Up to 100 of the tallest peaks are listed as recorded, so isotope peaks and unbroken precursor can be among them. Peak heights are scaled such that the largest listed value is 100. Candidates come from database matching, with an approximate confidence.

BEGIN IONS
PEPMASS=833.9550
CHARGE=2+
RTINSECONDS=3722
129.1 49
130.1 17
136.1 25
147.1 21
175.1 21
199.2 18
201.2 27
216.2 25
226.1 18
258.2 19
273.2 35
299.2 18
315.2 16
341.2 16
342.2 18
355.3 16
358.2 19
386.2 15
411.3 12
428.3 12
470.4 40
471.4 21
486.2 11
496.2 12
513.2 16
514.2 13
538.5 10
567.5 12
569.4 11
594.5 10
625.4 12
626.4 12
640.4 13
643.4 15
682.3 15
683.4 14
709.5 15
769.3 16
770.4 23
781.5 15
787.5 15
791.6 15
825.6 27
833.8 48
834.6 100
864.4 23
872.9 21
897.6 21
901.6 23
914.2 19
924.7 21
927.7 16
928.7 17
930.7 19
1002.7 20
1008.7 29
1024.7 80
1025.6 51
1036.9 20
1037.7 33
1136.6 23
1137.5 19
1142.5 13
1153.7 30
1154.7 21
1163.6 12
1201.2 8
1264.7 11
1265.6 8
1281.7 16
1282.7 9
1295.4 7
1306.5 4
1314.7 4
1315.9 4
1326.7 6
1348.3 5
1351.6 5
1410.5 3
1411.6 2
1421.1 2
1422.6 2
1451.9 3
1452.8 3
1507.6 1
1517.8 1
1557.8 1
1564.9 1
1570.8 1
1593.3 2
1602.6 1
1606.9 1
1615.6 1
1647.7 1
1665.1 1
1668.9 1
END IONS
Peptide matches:
* SQGLQEPTGEGLPLLK (prob. 0.99)
Mods: none
Mass error: +1.0 ppm
Matched intensity: 33%
From protein: Calponin-homology (CH) domain-containing protein (Nav2, Q8BYJ2)
Location: 60-75
Organism: Mus musculus
Order taken from the database: S1-Q2, T8-E10, G11-L12, P13-L15
Ion assignments: y1-H2O = 129.1 | y1 = 147.1 | b2-NH3 = 199.2 | b2 = 216.2 | b3 = 273.2 | y3-H2O = 355.3 | a4 = 358.2 | b4 = 386.2 | y4 = 470.4 | b5-H2O = 496.2 | b6-H2O = 625.4 | y6 = 640.4 | b6 = 643.4 | y9 = 927.7 | y10 = 1024.7 | y10 13C = 1025.6 | y11 = 1153.7 | y11 13C = 1154.7 | y12 = 1281.7 | y12 13C = 1282.7 | y14 = 1451.9 | y14 13C = 1452.8

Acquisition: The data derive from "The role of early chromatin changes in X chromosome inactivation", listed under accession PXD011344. Species: Mus musculus. Proteins were proteolysed with trypsin. The fragmentation method was HCD, and the measurements were made on Orbitrap Fusion. Fragment tolerance: 0.5 m/z.